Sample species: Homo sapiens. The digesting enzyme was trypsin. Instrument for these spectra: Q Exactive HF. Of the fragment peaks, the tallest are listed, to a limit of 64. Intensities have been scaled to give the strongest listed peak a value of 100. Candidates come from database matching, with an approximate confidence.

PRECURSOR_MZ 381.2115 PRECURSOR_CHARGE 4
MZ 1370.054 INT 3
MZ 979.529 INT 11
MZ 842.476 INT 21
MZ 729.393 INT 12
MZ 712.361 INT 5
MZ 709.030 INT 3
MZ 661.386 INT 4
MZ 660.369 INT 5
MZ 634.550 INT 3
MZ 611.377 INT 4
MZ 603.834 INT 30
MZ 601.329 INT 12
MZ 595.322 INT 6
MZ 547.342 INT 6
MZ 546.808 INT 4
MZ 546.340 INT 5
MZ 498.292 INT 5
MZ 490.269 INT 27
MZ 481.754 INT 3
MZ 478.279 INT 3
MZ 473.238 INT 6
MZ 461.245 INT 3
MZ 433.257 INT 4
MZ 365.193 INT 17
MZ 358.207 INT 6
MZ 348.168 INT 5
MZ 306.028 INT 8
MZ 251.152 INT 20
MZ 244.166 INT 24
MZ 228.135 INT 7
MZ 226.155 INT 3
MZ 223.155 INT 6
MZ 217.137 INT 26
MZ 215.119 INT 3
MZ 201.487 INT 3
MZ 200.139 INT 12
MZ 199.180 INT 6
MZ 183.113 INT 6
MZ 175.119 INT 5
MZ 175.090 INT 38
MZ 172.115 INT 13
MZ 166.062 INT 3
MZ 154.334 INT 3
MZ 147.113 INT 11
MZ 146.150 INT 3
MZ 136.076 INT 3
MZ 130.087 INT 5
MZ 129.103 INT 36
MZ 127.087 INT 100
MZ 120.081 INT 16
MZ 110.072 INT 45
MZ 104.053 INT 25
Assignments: 104.053 is imm. M, 110.072 is imm. H, 129.103 is y1-H2O, 130.087 is y1-NH3, 147.113 is y1, 175.090 is a2, 200.139 is int(IN-CO), 223.155 is int(LH-CO), 226.155 is y2-H2O, 228.135 is int(IN), 244.166 is y2, 251.152 is int(LH), 358.207 is y3, 365.193 is y6^2+, 461.245 is b8^2+, 473.238 is y4, 478.279 is int(INLH), 481.754 is y8-NH3^2+, 490.269 is y8^2+, 546.808 is y9^2+, 595.322 is y10-NH3^2+, 601.329 is y5, 603.834 is y10^2+, 660.369 is y11^2+, 712.361 is y6-NH3, 729.393 is y6, 842.476 is y7, 979.529 is y8
Best candidate: AMINLHIQKDNPK
Confidence: 0.99
Chemical formula: C66H112N20O19S; Monoisotopic mass: 1520.8133 Da; Error: +2.3 ppm; Bond coverage: 11 of 12; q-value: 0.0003; Source protein: CDGSH iron-sulfur domain-containing protein 1 (CISD1, Q9NZ45); Residues: 43-55; Observed mass: 1520.817 Da; Order not shown by the fragments: A1-M2